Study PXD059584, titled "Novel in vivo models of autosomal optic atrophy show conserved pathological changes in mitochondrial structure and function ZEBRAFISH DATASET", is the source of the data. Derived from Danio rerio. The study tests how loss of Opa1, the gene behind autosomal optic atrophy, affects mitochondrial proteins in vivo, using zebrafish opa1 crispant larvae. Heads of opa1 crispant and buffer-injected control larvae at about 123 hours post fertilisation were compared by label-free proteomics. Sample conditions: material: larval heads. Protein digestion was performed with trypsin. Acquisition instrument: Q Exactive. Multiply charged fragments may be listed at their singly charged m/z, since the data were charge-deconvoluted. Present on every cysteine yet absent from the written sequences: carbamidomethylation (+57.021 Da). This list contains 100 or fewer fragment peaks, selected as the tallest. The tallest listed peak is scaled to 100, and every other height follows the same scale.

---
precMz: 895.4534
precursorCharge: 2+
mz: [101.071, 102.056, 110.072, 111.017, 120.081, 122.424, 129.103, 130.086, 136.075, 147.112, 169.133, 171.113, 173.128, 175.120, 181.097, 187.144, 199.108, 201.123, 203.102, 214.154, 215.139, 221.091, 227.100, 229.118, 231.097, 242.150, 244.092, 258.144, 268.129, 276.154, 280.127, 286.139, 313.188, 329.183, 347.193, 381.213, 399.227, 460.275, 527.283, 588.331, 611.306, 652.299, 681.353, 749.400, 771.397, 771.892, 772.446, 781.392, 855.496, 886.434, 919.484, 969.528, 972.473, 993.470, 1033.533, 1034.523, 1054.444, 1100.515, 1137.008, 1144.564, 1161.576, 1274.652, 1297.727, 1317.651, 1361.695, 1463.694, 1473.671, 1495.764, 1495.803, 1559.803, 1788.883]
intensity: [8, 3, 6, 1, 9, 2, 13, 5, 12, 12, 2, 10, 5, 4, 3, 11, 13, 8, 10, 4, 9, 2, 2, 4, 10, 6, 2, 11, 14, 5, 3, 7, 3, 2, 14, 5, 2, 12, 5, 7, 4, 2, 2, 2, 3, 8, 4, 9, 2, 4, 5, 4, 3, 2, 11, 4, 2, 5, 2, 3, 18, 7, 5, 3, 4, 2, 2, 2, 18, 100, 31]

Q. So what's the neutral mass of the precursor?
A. Take the m/z, subtract 1.00728, multiply what remains by 2, and you get 1788.892 Da.

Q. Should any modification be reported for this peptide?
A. Yes, this peptide has oxidation on M9.

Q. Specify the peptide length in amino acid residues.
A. Residues: 16.

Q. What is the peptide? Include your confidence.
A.
1) TEPTSLQNM[Oxidation]ALQLAEK [0.99]

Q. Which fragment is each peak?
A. 101.071 = imm Q, 102.056 = imm E, 129.103 = y1-H2O, 130.086 = y1-NH3, 147.112 = y1, 171.113 = internal PT-CO, 173.128 = internal SL-CO, 181.097 = internal PT-H2O, 199.108 = internal PT, 201.123 = internal SL, 203.102 = a2, 214.154 = internal LQ-CO, 227.100 = internal EP, 231.097 = b2, 242.150 = internal LQ, 258.144 = y2-H2O, 268.129 = internal PTS-H2O, 276.154 = y2, 286.139 = internal PTS, 313.188 = internal ALQ, 329.183 = y3-H2O, 347.193 = y3, 460.275 = y4, 527.283 = internal PTSLQ, 588.331 = y5, 611.306 = b6-H2O, 681.353 = y12++, 771.397 = y14-H2O++, 771.892 = y14-NH3++, 772.446 = y7, 886.434 = precursor-H2O++, 919.484 = y8, 969.528 = y9-CH4SO, 1033.533 = y9, 1144.564 = y10-NH3, 1161.576 = y10, 1274.652 = y11, 1361.695 = y12, 1495.803 = y14-CH4SO, 1559.803 = y14